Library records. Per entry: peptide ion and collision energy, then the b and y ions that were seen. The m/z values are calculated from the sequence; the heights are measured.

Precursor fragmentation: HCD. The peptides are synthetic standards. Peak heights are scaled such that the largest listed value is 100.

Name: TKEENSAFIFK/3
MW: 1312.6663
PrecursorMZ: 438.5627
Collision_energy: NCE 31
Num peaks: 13
147.113 49 y1
230.150 7 b2
277.670 12 y4++
294.181 100 y2
301.643 8 b5++
345.159 9 b6++
407.265 38 y3
488.235 9 b4
554.334 83 y4
602.278 9 b5
625.371 29 y5
689.310 13 b6
712.403 18 y6

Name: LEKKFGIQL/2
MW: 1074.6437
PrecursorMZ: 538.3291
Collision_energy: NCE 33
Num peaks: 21
132.102 18 y1
243.134 100 b2
260.160 26 y2
352.211 2 b6++
353.218 1 y6++
371.229 4 b3
373.245 2 y3
408.753 16 b7++
417.266 54 y7++
430.266 1 y4
472.782 38 b8++
481.787 36 y8++
499.324 8 b4
577.334 9 y5
646.392 8 b5
703.414 33 b6
705.429 35 y6
816.498 45 b7
833.524 75 y7
944.556 11 b8
962.567 25 y8

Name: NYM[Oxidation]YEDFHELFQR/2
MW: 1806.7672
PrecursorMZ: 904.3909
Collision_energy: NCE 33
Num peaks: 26
175.119 32 y1
278.114 70 b2
303.178 26 y2
415.219 13 y6++
425.149 58 b3
450.246 52 y3
488.754 9 y7++
546.267 12 y8++
563.330 66 y4
588.212 6 b4
610.788 10 y9++
623.229 1 b9++
692.373 72 y5
717.255 2 b5
765.838 32 y11++
829.432 93 y6
832.282 5 b6
847.369 13 y12++
976.500 100 y7
979.350 1 b7
1091.527 88 y8
1116.409 4 b8
1220.569 77 y9
1245.452 8 b9
1383.633 93 y10
1530.668 6 y11

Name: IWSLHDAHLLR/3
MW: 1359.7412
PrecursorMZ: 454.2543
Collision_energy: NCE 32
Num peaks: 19
175.119 17 y1
269.677 5 y4++
288.203 8 y2
300.171 10 b2
305.195 5 y5++
362.709 4 y6++
401.287 12 y3
431.238 100 y7++
487.780 22 y8++
531.296 59 y9++
538.346 14 y4
609.383 30 y5
624.336 42 y10++
724.410 58 y6
752.373 2 b6
861.469 25 y7
974.553 4 y8
1061.585 3 y9
1073.553 2 b9

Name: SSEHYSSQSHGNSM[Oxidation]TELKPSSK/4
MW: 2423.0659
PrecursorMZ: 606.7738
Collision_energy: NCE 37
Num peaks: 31
147.113 10 y1
161.092 2 y3++
175.071 6 b2
234.145 17 y2
273.666 2 y5++
321.177 12 y3
330.208 4 y6++
346.138 3 b6++
418.230 100 y4
441.173 22 b4
463.520 3 b13+++
477.901 4 y13+++
546.325 20 y5
594.239 7 b11++
604.236 14 b5
607.620 3 y17+++
647.819 7 y12++
651.261 13 b12++
659.409 23 y6
661.974 3 y18+++
691.268 10 b6
694.777 26 b13++
707.660 4 y19+++
716.348 5 y13++
768.294 9 b14++
788.451 8 y7
818.818 3 b15++
883.340 7 b16++
889.499 7 y8
906.359 5 b8
993.391 5 b9

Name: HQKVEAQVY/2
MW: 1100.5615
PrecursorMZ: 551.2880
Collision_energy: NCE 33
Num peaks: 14
182.081 97 y1
266.125 35 b2
281.150 54 y2
311.669 6 b5++
394.220 11 b3
411.217 68 b7++
460.751 40 b8++
493.288 12 b4
622.331 36 b5
693.368 28 b6
821.426 100 b7
836.451 10 y7
920.495 12 b8
964.510 7 y8

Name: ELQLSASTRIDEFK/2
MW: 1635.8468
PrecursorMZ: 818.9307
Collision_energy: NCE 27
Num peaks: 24
147.113 28 y1
243.134 5 b2
294.181 75 y2
371.193 60 b3
423.224 31 y3
484.277 18 b4
538.251 7 y4
571.309 6 b5
633.838 15 y11++
642.346 4 b6
651.335 6 y5
672.344 6 b12++
697.867 62 y12++
754.409 24 y13++
908.484 5 y7
995.516 40 y8
1066.553 40 y9
1099.611 4 b10
1153.585 100 y10
1214.638 41 b11
1266.669 54 y11
1343.680 53 b12
1394.727 8 y12
1490.749 13 b13

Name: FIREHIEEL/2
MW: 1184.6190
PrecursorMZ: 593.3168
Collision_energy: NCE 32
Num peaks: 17
132.102 14 y1
261.145 3 y2
342.185 31 b5++
390.187 2 y3
398.727 22 b6++
417.261 4 b3
463.241 60 y7++
463.248 60 b7++
527.769 40 b8++
546.303 7 b4
640.330 1 y5
683.362 100 b5
796.446 25 b6
925.474 29 y7
925.489 29 b7
1038.558 2 y8
1054.532 5 b8

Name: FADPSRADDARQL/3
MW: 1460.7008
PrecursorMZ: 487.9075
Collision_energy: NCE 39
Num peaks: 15
132.102 6 y1
219.113 12 b2
260.160 2 y2
334.140 3 b3
416.262 1 y3
472.749 2 y8++
487.299 44 y4
516.265 5 y9++
564.791 100 y10++
601.781 2 b11++
602.326 8 y5
622.305 6 y11++
657.823 7 y12++
717.353 3 y6
788.390 6 y7

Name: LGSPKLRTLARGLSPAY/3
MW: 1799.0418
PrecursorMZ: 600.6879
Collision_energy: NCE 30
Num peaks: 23
171.113 20 b2
182.081 65 y1
253.118 2 y2
258.145 10 b3
350.171 12 y3
376.742 2 b7++
427.266 1 b8++
437.203 2 y4
483.808 1 b9++
597.378 8 b11++
602.844 1 y11++
625.888 2 b12++
659.385 5 y12++
682.430 5 b13++
723.433 5 y13++
725.946 45 b14++
771.959 76 y14++
774.473 2 b15++
809.991 100 b16++
815.475 29 y15++
834.447 2 y8
843.986 93 y16++
1048.579 1 y10

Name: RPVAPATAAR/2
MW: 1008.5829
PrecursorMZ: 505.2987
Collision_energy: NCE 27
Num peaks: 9
175.119 34 y1
424.267 10 b4
427.248 8 y9++
586.331 11 y6
657.368 7 y7
693.404 7 b7
764.441 12 b8
835.478 31 b9
853.489 100 y9